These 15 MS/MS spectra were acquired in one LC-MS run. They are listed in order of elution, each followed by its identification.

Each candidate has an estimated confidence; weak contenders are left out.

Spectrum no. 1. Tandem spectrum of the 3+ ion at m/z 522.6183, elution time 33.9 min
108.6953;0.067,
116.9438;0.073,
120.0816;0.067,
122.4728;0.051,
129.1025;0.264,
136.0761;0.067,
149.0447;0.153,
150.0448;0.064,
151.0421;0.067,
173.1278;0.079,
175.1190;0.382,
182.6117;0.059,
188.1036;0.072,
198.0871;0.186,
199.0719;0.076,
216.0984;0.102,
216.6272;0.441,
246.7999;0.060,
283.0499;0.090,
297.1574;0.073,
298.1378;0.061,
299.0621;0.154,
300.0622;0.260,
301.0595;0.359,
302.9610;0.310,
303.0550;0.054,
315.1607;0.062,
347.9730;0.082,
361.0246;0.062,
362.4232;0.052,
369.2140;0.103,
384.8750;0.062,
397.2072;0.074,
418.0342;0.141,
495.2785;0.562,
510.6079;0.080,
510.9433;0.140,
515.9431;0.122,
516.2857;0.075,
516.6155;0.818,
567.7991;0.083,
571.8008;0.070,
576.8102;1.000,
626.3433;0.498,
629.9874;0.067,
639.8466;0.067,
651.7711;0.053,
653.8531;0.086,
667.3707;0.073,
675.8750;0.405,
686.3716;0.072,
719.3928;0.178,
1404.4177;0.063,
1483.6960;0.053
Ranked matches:
1) QSVVYGGKSTIRDR	90%
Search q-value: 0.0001
Source protein: U4/U6 small nuclear ribonucleoprotein Prp31 (PRPF31, Q8WWY3)
Assigned peaks: {"Imm-Y": 136.0761, "y1": 175.1190, "a2": 188.1036, "b2-H2O": 198.0871, "b2-NH3": 199.0719, "b2": 216.0984, "b3-H2O": 297.1574, "b3-NH3": 298.1378, "b4-NH3": 397.2072, "y9++": 495.2785, "p-H2O+++": 516.6155, "y10-H2O++": 567.7991, "y10++": 576.8102, "y11++": 626.3433, "y12-NH3++": 667.3707, "y12++": 675.8750, "y13++": 719.3928}

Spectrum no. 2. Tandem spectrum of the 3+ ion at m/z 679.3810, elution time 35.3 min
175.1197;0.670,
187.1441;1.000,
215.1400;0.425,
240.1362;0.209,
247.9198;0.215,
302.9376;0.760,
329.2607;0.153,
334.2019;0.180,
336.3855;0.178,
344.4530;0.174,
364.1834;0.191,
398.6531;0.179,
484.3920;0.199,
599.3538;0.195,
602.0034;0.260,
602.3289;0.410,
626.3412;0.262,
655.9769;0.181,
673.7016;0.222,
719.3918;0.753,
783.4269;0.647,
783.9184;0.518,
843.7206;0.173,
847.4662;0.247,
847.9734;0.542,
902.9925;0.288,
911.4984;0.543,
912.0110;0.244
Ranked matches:
1) TLQKQSVVYGGKSTIRDR	90%
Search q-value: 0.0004
Source protein: U4/U6 small nuclear ribonucleoprotein Prp31 (PRPF31, Q8WWY3)
Assigned peaks: {"y1": 175.1197, "a2": 187.1441, "b2": 215.1400, "b5": 599.3538, "y11++": 626.3412, "p-NH3+++": 673.7016, "y13++": 719.3918, "y14++": 783.4269, "y15++": 847.4662, "y16-NH3++": 902.9925, "y16++": 911.4984}

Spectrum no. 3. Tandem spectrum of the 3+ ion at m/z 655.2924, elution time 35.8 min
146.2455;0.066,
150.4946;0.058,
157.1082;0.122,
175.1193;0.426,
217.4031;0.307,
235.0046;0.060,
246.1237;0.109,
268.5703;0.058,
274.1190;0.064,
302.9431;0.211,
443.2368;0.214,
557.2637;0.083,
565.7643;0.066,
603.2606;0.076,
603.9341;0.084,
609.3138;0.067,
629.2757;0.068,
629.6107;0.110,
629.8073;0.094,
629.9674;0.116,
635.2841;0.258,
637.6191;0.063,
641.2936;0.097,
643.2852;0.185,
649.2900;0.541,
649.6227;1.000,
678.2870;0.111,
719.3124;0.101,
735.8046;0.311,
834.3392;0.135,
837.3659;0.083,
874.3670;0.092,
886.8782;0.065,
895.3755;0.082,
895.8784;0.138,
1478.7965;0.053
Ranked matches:
1) SWSSRDDYSRDDYRR	90%
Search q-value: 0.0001
Source protein: Eukaryotic translation initiation factor 4B (EIF4B, P23588)
Assigned peaks: {"y1-H2O": 157.1082, "y1": 175.1193, "a2": 246.1237, "b2": 274.1190, "y8-NH3++": 557.2637, "y8++": 565.7643, "y4": 609.3138, "p-H2O+++": 649.2900, "p-NH3+++": 649.6227, "b11++": 678.2870, "b6": 719.3124, "b12++": 735.8046, "b7": 834.3392, "y13-NH3++": 837.3659, "b14-NH3++": 886.8782, "b14++": 895.3755, "b14++ 13C": 895.8784}

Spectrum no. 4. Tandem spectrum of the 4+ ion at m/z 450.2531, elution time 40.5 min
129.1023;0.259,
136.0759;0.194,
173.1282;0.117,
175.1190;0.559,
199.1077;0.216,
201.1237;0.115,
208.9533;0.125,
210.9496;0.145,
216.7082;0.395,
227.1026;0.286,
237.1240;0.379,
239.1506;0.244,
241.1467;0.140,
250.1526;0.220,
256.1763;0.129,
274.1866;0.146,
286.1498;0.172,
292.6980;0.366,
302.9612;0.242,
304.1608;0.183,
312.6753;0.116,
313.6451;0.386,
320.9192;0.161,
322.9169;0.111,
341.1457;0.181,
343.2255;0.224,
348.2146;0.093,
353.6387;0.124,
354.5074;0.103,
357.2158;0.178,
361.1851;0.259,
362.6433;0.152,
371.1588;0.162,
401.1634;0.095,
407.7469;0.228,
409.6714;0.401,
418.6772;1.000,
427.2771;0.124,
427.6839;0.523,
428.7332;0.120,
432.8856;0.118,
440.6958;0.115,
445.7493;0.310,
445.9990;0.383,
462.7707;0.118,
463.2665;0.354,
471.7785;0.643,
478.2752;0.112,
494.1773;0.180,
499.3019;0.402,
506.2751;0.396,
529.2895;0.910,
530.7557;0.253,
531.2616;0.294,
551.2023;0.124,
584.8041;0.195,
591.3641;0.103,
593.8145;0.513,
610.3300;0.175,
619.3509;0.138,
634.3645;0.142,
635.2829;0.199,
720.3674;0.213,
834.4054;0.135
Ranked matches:
1) VRKDLEDQEQLLRR	99%
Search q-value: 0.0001
Source protein: DNA polymerase delta catalytic subunit (POLD1, P28340)
Assigned peaks: {"y1": 175.1190, "b2-NH3": 239.1506, "b4-H2O++": 241.1467, "b4++": 250.1526, "b2": 256.1763, "y5++": 343.2255, "int(KDL)": 357.2158, "y6++": 407.7469, "y3-NH3": 427.2771, "b7++": 428.7332, "p-H2O++++": 445.7493, "p-NH3++++": 445.9990, "y7-H2O++": 462.7707, "y7-NH3++": 463.2665, "y7++": 471.7785, "b4": 499.3019, "y8++": 529.2895, "y9-H2O++": 584.8041, "y9++": 593.8145}

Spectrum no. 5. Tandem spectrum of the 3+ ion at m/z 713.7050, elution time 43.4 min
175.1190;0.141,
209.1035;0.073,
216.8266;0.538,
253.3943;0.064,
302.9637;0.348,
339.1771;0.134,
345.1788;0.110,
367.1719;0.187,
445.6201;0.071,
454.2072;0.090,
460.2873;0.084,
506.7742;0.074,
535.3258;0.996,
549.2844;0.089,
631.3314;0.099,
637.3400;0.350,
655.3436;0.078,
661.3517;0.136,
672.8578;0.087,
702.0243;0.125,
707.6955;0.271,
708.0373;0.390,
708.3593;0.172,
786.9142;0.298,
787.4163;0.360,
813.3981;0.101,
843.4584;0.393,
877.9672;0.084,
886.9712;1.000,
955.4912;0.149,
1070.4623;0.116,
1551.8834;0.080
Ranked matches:
1) ASAHSIVEC[Carbamidomethyl]DPVRKEVSVR	90%
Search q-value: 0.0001
Source protein: Kinesin-like protein KIF11 (KIF11, P52732)
Assigned peaks: {"y1": 175.1190, "int(AH)": 209.1035, "a4": 339.1771, "b4": 367.1719, "b5": 454.2072, "y4": 460.2873, "y9++": 535.3258, "b6-H2O": 549.2844, "y16+++": 637.3400, "y11++": 672.8578, "p-H2O+++": 707.6955, "p-NH3+++": 708.0373, "y13++": 786.9142, "y13++ 13C": 787.4163, "y14++": 843.4584, "y15-H2O++": 877.9672, "y15++": 886.9712, "y16++": 955.4912, "b10": 1070.4623}

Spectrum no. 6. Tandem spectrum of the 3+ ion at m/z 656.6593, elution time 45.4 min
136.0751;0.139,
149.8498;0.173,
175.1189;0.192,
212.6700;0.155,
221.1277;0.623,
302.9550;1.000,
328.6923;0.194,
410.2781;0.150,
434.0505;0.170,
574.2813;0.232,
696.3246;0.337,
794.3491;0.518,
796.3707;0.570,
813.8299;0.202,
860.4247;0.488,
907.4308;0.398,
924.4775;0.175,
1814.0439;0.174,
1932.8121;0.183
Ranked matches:
1) TFKTVFAEHISDEC[Carbamidomethyl]KR	90%
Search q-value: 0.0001
Source protein: Large ribosomal subunit protein uL3 (RPL3, P39023)
Assigned peaks: {"y1": 175.1189, "a2": 221.1277, "y4-H2O": 574.2813, "y11++": 696.3246, "y6": 794.3491, "y13++": 796.3707, "y14++": 860.4247, "y7": 907.4308, "b8": 924.4775}

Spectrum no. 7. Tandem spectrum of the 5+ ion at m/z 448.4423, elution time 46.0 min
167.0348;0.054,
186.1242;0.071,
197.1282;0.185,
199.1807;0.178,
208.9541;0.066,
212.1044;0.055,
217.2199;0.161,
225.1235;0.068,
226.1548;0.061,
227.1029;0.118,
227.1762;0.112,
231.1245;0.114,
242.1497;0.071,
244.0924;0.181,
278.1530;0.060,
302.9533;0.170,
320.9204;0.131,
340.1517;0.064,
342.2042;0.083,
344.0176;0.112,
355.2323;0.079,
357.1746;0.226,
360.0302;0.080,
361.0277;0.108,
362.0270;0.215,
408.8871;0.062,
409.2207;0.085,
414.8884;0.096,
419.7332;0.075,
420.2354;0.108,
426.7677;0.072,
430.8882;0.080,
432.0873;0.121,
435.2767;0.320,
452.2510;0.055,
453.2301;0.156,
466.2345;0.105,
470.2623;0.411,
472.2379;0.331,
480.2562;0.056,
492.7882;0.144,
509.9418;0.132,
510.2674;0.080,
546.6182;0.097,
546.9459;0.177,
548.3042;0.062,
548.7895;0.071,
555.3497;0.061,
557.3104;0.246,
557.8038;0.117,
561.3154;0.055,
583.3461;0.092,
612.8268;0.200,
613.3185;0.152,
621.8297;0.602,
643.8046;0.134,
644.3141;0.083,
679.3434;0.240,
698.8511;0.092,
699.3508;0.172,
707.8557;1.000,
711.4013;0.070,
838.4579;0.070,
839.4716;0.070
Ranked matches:
1) LLQDLQLGDEEDARKRNPK	99%
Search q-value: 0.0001
Source protein: Ribosome biogenesis protein BMS1 homolog (BMS1, Q14692)
Assigned peaks: {"a2": 199.1807, "int(NP)": 212.1044, "y2-H2O": 226.1548, "b2": 227.1762, "int(LQ)": 242.1497, "int(QD)": 244.0924, "b3": 355.2323, "int(LQD)": 357.1746, "y10+++": 414.8884, "y7-NH3++": 426.7677, "y7++": 435.2767, "b4-H2O": 452.2510, "y11+++": 453.2301, "b4": 470.2623, "y12+++": 472.2379, "y8++": 492.7882, "y13+++": 509.9418, "y9-H2O++": 548.3042, "y9-NH3++": 548.7895, "a5": 555.3497, "y9++": 557.3104, "b5": 583.3461, "y10-H2O++": 612.8268, "y10-NH3++": 613.3185, "y10++": 621.8297, "y11++": 679.3434, "y12-H2O++": 698.8511, "y12-NH3++": 699.3508, "y12++": 707.8557, "b6": 711.4013}

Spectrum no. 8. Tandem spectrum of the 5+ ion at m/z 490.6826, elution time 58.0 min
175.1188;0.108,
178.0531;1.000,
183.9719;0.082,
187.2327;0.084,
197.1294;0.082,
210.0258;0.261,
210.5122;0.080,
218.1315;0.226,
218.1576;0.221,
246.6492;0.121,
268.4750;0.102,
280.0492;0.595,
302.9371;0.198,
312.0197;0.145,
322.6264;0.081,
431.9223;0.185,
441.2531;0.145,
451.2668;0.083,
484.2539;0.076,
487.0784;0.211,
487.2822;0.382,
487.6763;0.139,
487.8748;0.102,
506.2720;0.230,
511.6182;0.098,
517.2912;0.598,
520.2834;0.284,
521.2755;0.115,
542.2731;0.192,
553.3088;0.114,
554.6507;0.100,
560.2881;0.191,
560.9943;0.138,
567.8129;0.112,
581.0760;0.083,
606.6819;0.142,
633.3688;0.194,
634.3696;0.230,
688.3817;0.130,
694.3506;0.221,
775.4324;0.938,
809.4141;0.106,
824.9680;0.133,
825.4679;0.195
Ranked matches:
1) IRSYIHIRPGQLDVLKEFHK	90%
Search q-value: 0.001
Source protein: Phosphatidylglycerophosphatase and protein-tyrosine phosphatase 1 (PTPMT1, Q8WUK0)
Assigned peaks: {"b11+++": 441.2531, "p-H2O^5": 487.0784, "p-NH3^5": 487.2822, "b13+++": 517.2912, "b4": 520.2834, "y4-H2O": 542.2731, "y4": 560.2881, "b5": 633.3688, "y5": 688.3817, "b13++": 775.4324, "b14++": 824.9680, "b14++ 13C": 825.4679}

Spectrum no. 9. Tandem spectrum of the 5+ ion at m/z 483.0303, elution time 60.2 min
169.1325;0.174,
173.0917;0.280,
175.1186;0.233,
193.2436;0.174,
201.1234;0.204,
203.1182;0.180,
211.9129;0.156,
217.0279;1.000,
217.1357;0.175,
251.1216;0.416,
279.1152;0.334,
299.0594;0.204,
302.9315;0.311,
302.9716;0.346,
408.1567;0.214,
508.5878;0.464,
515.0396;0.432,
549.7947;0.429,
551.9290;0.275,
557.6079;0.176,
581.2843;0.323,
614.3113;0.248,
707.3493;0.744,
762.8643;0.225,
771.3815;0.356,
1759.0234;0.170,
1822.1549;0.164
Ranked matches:
1) FMEYVAEQWEMHRLEKER	99%
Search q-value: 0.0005
Source protein: Protein regulator of cytokinesis 1 (PRC1, O43663)
Assigned peaks: {"y1": 175.1186, "a2": 251.1216, "b2": 279.1152, "b3": 408.1567, "y8++": 549.7947, "y12+++": 557.6079, "y13+++": 581.2843, "y9++": 614.3113, "y10++": 707.3493, "y11-NH3++": 762.8643, "y11++": 771.3815}

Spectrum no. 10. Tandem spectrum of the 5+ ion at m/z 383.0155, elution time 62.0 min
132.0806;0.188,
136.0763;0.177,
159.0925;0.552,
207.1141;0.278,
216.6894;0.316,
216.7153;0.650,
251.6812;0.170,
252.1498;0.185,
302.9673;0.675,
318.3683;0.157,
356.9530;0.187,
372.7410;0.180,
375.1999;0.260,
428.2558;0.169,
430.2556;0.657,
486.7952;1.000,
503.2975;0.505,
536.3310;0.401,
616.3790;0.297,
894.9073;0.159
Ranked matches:
1) GSFKYAWVLDKLKAER	90%
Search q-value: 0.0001
Assigned peaks: {"Imm-Y": 136.0763, "Imm-W": 159.0925, "y4++": 252.1498, "y6++": 372.7410, "y3": 375.1999, "y7++": 430.2556, "y8++": 486.7952, "y4": 503.2975, "y9++": 536.3310, "y5": 616.3790}

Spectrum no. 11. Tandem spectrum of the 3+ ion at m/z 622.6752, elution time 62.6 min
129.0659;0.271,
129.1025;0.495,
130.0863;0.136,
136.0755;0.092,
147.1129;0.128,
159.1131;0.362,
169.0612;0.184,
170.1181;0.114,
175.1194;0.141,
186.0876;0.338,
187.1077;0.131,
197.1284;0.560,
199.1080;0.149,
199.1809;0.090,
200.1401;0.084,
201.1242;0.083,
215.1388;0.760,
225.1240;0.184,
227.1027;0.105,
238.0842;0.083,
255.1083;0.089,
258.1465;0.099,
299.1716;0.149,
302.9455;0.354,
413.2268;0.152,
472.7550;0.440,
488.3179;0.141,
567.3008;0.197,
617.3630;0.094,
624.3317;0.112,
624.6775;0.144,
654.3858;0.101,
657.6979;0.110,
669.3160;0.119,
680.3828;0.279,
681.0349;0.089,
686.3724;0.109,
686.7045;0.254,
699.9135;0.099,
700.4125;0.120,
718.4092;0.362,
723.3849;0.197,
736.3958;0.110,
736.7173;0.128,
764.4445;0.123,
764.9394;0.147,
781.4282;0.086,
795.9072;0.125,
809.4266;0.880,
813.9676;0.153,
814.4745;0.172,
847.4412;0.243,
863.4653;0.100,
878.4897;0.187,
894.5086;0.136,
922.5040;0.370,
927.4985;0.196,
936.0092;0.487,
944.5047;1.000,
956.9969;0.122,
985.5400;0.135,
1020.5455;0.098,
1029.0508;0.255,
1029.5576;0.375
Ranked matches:
1) RQQPGIELPETELSLR	99%
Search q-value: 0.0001
Source protein: Zinc finger protein 512 (ZNF512, Q96ME7)
Assigned peaks: {"y1": 175.1194, "b3": 413.2268, "y8++": 472.7550, "y4": 488.3179, "b5": 567.3008, "y5": 617.3630, "b6": 680.3828, "y6": 718.4092, "a7": 781.4282, "b7": 809.4266, "y7": 847.4412, "b8": 922.5040, "y8": 944.5047}

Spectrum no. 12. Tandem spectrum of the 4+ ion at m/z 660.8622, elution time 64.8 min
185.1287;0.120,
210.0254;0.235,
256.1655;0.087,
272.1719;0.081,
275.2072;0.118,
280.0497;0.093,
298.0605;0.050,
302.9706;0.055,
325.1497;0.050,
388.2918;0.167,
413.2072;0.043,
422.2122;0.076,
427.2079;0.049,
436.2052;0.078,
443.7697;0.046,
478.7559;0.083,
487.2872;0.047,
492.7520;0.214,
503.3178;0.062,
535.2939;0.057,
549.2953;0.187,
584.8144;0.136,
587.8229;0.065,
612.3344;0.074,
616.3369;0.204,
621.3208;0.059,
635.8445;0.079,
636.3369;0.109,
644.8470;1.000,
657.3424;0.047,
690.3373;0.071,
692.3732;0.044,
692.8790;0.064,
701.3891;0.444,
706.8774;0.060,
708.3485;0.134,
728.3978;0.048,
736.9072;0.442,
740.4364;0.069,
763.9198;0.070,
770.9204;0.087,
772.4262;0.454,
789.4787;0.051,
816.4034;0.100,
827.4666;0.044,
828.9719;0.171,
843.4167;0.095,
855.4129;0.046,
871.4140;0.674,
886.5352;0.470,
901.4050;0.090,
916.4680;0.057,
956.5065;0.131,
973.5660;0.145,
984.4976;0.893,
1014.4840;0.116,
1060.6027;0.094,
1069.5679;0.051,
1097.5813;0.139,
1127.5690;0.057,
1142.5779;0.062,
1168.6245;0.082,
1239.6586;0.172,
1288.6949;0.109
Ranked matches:
1) MRYVASYLLAALGGNSSPSAKDIKK	99%
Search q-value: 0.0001
Source protein: Large ribosomal subunit protein P2 (RPLP2, P05387)
Assigned peaks: {"int(LA)": 185.1287, "int(LAA)": 256.1655, "y2": 275.2072, "y3": 388.2918, "b7-H2O++": 427.2079, "b7++": 436.2052, "y8++": 443.7697, "y9++": 487.2872, "b8++": 492.7520, "y4": 503.3178, "b9++": 549.2953, "b10++": 584.8144, "y11++": 587.8229, "int(PSAKDI)": 612.3344, "y12++": 616.3369, "b5": 621.3208, "y13-H2O++": 635.8445, "y13-NH3++": 636.3369, "y13++": 644.8470, "b6-H2O": 690.3373, "y14-H2O++": 692.3732, "y14-NH3++": 692.8790, "y14++": 701.3891, "b6": 708.3485, "y15-NH3++": 728.3978, "y15++": 736.9072, "y16-NH3++": 763.9198, "y16++": 772.4262, "y7": 789.4787, "y17++": 828.9719, "a7": 843.4167, "b7": 871.4140, "y8": 886.5352, "a8": 956.5065, "y9": 973.5660, "b8": 984.4976, "y10": 1060.6027, "b21++": 1069.5679, "b9": 1097.5813, "b10": 1168.6245, "b11": 1239.6586, "y13": 1288.6949}

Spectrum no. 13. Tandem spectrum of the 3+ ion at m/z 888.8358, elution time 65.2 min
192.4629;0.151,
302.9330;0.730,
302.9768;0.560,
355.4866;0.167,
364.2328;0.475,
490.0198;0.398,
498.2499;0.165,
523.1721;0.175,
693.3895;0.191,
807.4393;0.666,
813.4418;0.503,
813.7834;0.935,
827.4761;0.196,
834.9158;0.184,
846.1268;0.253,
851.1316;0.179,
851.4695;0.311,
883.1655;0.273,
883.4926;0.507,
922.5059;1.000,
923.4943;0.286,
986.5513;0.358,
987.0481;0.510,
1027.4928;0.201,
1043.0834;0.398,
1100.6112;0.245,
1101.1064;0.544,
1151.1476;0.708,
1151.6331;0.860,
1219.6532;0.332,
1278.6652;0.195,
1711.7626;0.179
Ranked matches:
1) IIHTDIKPENILLSVNEQYIRR	90%
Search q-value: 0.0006
Source protein: SRSF protein kinase 1 (SRPK1, Q96SB4)
Assigned peaks: {"b3": 364.2328, "b6": 693.3895, "y20+++": 813.4418, "y20+++ 13C": 813.7834, "y21+++": 851.1316, "y21+++ 13C": 851.4695, "p-NH3+++": 883.1655, "p-NH3+++ 13C": 883.4926, "y15++": 922.5059, "y16++": 986.5513, "y16++ 13C": 987.0481, "y17++": 1043.0834, "y18++": 1100.6112, "y18++ 13C": 1101.1064, "y19++": 1151.1476, "y20++": 1219.6532}

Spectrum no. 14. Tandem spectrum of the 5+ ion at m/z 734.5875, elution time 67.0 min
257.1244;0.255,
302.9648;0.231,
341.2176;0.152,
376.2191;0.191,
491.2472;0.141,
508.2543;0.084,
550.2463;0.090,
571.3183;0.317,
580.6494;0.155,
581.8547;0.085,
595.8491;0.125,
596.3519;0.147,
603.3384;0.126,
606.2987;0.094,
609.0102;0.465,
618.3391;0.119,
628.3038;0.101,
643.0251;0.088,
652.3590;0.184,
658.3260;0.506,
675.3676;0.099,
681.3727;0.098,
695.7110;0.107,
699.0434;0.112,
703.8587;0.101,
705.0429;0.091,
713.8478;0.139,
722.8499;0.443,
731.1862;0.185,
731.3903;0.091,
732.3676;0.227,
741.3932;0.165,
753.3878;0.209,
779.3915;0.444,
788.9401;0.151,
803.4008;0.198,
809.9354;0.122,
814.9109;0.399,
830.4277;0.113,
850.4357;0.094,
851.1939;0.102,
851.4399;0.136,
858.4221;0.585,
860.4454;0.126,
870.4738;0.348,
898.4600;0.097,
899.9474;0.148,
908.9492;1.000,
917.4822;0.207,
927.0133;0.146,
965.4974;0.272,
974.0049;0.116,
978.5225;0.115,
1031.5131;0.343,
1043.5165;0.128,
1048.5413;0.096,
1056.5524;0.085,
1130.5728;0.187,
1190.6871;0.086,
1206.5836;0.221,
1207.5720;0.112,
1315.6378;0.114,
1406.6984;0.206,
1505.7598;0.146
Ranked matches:
1) HLQETKLQLVKEEYITSALESTEEKLHDAASK	90%
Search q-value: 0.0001
Source protein: Kinesin-like protein KIF11 (KIF11, P52732)
Assigned peaks: {"int(QLV)": 341.2176, "y4": 376.2191, "y5": 491.2472, "b4": 508.2543, "b14+++": 580.6494, "b10++": 595.8491, "b10++ 13C": 596.3519, "y17+++": 606.2987, "b15+++": 618.3391, "y6": 628.3038, "y12++": 658.3260, "y13-H2O++": 713.8478, "y13++": 722.8499, "p-NH3^5": 731.1862, "p-NH3^5 13C": 731.3903, "y7": 741.3932, "y14++": 779.3915, "b13++": 788.9401, "y15++": 814.9109, "y16++": 858.4221, "b14++": 870.4738, "y17-H2O++": 899.9474, "y17++": 908.9492, "b15++": 927.0133, "y18++": 965.4974, "b10": 1190.6871, "y12": 1315.6378}

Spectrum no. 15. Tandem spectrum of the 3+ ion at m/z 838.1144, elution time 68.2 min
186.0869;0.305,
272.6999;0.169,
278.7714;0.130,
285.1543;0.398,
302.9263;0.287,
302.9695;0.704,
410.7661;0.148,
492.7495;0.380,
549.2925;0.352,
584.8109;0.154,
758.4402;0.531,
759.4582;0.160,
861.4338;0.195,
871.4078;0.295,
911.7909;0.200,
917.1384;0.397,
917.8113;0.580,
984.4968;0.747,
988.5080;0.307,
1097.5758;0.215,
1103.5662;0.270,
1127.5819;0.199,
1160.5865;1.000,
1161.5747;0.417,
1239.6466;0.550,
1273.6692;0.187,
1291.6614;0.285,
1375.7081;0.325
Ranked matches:
1) MRYVASYLLAALGGNSSPSAKDIK	90%
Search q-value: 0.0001
Source protein: Large ribosomal subunit protein P2 (RPLP2, P05387)
Assigned peaks: {"b8++": 492.7495, "b9++": 549.2925, "b10++": 584.8109, "y7": 758.4402, "b7": 871.4078, "b8": 984.4968, "b9": 1097.5758, "y11": 1103.5662, "y12": 1160.5865, "b11": 1239.6466, "y13": 1273.6692}

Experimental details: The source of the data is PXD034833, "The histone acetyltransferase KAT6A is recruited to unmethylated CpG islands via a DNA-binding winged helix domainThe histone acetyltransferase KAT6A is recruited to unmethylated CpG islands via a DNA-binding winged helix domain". Derived from Homo sapiens. Experimental condition: strain: HEK293; material: cells; extract: FLAG immunoprecipitation. Peptides were produced with trypsin as the protease. Acquisition details: instrument Q Exactive HF, fragmentation HCD.